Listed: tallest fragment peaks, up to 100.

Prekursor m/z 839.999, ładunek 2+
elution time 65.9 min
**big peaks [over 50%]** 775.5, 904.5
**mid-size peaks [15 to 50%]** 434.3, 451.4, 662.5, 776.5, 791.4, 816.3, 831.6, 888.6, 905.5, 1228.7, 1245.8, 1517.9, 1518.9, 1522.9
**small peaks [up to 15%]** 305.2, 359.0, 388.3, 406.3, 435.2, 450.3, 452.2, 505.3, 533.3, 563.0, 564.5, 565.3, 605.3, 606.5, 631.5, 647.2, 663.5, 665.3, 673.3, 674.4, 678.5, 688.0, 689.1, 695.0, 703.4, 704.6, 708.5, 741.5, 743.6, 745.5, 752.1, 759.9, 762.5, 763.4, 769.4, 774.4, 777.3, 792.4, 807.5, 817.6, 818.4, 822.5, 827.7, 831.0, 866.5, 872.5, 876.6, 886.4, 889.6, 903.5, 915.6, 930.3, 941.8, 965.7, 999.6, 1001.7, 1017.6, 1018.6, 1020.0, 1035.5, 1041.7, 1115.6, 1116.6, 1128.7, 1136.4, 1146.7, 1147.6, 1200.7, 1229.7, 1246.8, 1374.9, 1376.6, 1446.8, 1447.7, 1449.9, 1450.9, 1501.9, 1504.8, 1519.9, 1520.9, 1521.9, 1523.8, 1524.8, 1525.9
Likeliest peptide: (tmtpro)-EVEELPNLK(tmtpro)
ID confidence: 0.99
PTMs: a TMTpro tag on the N-terminus and a TMTpro tag on K9
Bond coverage: 8 of 8
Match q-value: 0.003
Observed mass: 1677.983 Da
Residues whose order the peaks leave open: none
Labelled peaks: 388.3: y4++, 406.3: a1, 434.3: b1, 435.2: b1 isotope, 451.4: y1, 452.2: y1 isotope, 505.3: a2, 533.3: b2, 564.5: y2, 565.3: y2 isotope, 662.5: b3, 663.5: b3 isotope, 678.5: y3, 774.4: b4-NH3, 775.5: y4, 776.5: y4 isotope, 791.4: b4, 792.4: b4 isotope, 831.0: prec-H2O++, 876.6: a5, 888.6: y5, 889.6: y5 isotope, 904.5: b5, 905.5: b5 isotope, 999.6: y6-H2O, 1017.6: y6, 1018.6: y6 isotope, 1115.6: b7, 1116.6: b7 isotope, 1146.7: y7, 1147.6: y7 isotope, 1200.7: a8, 1228.7: b8, 1229.7: b8 isotope, 1245.8: y8, 1246.8: y8 isotope

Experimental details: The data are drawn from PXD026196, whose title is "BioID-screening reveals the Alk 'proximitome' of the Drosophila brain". The analysed material came from Drosophila melanogaster. The sample: material: larval brain; extract: streptavidin pull-down of biotinylated proteins. Protease: trypsin. Fragmentation by CID; spectra measured on Orbitrap Fusion Lumos. MS2 resolution: low (0.5 m/z tolerance).